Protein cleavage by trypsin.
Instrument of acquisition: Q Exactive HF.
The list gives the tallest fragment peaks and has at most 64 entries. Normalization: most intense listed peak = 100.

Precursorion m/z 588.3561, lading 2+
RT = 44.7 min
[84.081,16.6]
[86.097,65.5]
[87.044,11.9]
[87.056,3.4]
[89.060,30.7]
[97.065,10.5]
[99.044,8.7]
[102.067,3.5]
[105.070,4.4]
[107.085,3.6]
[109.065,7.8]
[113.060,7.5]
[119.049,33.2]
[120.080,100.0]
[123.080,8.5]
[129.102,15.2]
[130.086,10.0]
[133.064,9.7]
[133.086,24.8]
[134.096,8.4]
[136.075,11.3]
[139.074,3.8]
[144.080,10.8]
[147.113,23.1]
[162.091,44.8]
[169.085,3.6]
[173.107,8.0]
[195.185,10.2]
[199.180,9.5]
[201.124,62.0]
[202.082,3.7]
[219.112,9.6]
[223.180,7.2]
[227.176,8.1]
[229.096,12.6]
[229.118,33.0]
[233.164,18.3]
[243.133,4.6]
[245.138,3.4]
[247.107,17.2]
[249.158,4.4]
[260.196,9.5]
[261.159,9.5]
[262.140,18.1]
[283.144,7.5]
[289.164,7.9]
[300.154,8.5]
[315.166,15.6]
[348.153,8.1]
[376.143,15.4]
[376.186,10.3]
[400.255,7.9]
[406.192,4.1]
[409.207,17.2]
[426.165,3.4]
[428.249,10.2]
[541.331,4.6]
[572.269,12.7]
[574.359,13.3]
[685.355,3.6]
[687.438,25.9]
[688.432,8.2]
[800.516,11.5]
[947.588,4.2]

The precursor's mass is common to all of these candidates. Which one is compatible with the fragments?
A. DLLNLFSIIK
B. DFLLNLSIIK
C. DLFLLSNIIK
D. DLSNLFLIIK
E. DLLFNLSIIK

C, that is, DLFLLSNIIK.

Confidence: very strong, 99%
Ion assignments:
mz,ion
147.113,y1
260.196,y2
574.359,y5
687.438,y6
800.516,y7
947.588,y8
229.118,b2
376.186,b3
129.102,y1-H2O
130.086,y1-NH3
201.124,a2
315.166,internal LSN
428.249,internal LLSN
84.081,imm(K-NH3)
86.097,imm(L/I)
87.056,imm(N)
120.080,imm(F)